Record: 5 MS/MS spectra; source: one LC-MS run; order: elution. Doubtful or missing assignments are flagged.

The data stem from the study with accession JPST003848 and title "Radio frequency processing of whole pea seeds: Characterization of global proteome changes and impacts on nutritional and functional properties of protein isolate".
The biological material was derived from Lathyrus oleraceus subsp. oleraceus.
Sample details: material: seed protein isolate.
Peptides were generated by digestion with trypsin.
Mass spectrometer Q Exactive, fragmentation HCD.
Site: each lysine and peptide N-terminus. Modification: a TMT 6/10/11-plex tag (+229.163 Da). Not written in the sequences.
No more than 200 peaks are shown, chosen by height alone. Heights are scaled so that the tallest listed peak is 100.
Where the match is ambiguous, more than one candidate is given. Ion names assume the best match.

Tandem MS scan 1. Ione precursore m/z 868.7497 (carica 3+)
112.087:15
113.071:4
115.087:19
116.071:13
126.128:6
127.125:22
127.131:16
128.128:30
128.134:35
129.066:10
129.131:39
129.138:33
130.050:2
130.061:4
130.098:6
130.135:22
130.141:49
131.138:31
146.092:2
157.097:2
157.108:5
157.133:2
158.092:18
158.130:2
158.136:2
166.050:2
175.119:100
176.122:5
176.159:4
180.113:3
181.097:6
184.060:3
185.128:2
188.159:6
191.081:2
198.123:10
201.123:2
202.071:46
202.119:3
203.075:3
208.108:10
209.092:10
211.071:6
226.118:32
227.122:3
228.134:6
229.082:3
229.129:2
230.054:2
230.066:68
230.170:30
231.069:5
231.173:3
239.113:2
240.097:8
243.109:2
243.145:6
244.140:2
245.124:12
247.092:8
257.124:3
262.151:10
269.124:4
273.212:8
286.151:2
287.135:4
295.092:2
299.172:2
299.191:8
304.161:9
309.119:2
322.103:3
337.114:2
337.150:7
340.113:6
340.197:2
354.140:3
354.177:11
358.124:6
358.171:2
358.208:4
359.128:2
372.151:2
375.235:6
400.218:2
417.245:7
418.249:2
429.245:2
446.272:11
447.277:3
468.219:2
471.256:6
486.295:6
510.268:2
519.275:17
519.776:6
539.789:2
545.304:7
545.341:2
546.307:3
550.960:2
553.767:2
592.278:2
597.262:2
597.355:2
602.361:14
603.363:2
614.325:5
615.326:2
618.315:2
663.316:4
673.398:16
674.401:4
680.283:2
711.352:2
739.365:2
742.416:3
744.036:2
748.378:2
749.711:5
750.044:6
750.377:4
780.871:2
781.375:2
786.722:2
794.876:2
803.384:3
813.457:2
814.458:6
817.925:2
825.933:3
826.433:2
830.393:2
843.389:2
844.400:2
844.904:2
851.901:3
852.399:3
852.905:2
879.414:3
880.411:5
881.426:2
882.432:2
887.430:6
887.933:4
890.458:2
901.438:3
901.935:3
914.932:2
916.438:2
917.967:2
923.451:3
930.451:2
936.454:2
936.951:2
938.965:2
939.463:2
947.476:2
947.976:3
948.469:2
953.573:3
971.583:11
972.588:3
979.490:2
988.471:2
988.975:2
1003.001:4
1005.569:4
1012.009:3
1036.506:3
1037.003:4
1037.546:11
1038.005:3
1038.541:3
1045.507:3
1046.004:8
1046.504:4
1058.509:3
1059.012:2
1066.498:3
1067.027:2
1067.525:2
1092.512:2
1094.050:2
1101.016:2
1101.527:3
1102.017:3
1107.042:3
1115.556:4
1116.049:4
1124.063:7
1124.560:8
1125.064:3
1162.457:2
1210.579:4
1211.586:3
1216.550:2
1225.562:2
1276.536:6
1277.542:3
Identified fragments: none made
Proposed peptide: no confident match

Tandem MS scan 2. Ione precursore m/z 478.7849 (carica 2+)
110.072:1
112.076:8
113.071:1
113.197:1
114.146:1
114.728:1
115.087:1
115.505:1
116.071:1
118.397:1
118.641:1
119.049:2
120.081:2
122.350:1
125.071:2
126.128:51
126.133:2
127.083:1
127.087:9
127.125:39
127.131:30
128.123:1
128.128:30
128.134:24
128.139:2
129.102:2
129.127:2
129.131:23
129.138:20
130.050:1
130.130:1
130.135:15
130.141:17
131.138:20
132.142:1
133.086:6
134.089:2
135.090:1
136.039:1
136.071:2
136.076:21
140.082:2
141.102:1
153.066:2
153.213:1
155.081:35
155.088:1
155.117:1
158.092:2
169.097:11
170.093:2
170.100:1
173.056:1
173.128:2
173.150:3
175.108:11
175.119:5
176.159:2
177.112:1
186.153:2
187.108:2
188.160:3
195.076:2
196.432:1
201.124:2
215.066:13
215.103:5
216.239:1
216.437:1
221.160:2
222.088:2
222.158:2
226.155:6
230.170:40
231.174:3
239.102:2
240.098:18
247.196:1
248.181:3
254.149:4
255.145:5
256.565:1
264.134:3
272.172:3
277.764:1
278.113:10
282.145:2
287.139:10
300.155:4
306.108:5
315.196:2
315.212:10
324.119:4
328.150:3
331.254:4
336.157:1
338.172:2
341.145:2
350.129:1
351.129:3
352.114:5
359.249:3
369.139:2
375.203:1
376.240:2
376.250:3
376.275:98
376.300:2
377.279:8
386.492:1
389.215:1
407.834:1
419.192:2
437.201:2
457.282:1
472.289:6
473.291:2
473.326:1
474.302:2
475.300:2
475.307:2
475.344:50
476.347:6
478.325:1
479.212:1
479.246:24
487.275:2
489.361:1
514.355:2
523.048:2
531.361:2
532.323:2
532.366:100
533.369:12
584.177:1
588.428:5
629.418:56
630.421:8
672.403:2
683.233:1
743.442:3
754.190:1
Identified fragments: none made
Proposed peptide: no confident match

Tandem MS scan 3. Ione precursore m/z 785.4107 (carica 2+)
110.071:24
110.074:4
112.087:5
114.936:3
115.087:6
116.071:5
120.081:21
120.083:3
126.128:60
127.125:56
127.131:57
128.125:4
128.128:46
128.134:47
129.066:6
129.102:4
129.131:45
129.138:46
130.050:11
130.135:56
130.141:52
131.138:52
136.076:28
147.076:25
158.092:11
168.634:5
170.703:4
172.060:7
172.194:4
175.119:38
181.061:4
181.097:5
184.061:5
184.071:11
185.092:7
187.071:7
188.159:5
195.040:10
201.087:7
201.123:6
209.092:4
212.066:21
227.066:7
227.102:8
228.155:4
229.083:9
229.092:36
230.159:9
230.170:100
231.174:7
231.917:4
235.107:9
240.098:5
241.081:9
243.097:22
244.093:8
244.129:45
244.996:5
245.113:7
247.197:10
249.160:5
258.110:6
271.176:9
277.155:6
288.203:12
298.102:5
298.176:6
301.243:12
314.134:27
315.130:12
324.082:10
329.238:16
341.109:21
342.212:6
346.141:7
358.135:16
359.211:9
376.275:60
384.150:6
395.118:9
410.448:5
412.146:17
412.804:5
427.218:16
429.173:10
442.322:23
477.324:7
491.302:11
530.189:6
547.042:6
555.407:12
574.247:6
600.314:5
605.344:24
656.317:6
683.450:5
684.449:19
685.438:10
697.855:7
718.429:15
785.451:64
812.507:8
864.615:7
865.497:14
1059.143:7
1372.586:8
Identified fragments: none made
Proposed peptide: no reliable match

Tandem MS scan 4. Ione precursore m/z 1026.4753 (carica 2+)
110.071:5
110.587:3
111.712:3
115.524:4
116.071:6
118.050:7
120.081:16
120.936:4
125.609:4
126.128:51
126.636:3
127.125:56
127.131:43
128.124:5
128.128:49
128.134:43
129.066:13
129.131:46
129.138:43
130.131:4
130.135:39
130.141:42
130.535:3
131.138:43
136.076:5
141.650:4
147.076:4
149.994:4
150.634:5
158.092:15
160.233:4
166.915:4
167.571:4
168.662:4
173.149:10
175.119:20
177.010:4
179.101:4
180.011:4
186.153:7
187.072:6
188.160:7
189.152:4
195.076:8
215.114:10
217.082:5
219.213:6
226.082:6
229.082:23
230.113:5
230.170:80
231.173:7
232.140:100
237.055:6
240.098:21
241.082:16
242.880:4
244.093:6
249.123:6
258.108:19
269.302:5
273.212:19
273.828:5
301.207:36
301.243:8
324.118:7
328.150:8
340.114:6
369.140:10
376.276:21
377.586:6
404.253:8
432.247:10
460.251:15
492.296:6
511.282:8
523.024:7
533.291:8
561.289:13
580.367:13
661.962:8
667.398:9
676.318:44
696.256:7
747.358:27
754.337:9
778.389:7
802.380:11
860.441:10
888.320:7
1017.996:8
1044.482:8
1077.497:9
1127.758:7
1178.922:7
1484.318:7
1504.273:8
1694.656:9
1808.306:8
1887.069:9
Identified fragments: y1 = 175.119 | y2 = 232.140 | y4 = 460.251 | y10 = 1077.497 | b1 = 301.207 | b2 = 432.247 | b3 = 561.289 | b4 = 676.318 | b5 = 747.358 | b6 = 860.441 | y1-NH3 = 158.092 | y2-NH3 = 215.114 | b8-H2O = 1044.482 | a1 = 273.212 | a2 = 404.253 | a3 = 533.291 | whole tag = 230.170 | tag reporter = 126.128 | tag reporter = 127.125 | tag reporter = 127.131 | tag reporter = 128.124 | tag reporter = 128.128 | tag reporter = 128.134 | tag reporter = 129.131 | tag reporter = 129.138 | tag reporter = 130.131 | tag reporter = 130.135 | tag reporter = 130.141 | tag reporter = 131.138 | whole tag isotope = 231.173
Proposed peptide: AMEDAIDSMNGIDLDGR 90%
Formula: C80[13C]4H139N22[15N]O32S2 | Matched intensity: 63% | Species: Pisum sativum

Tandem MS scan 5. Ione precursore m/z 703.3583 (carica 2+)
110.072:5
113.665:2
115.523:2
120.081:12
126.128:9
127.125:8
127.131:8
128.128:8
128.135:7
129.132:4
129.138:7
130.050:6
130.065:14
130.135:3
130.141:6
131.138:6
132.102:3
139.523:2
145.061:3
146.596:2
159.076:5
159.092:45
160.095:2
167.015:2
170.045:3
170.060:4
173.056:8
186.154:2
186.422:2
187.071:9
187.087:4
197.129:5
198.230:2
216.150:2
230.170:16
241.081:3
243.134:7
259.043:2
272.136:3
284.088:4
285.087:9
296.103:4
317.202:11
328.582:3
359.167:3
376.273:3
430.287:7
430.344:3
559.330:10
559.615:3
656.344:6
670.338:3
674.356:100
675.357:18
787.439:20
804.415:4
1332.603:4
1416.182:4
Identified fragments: y1 = 132.102 | b1 = 317.202 | b2 = 430.287 | b3 = 559.330 | b4 = 674.356 | b5 = 787.439 | y2-H2O = 243.134 | b4-H2O = 656.344 | DG-CO internal = 145.061 | GE-CO internal = 159.076 | DG internal = 173.056 | GE internal = 187.071 | immonium W = 159.092 | whole tag = 230.170 | tag reporter = 126.128 | tag reporter = 127.125 | tag reporter = 127.131 | tag reporter = 128.128 | tag reporter = 128.135 | tag reporter = 129.132 | tag reporter = 129.138 | tag reporter = 130.135 | tag reporter = 130.141 | tag reporter = 131.138 | immonium W isotope = 160.095 | b4 isotope = 675.357
Proposed peptide: SLEDLWDGEI 80% / something unlisted 20%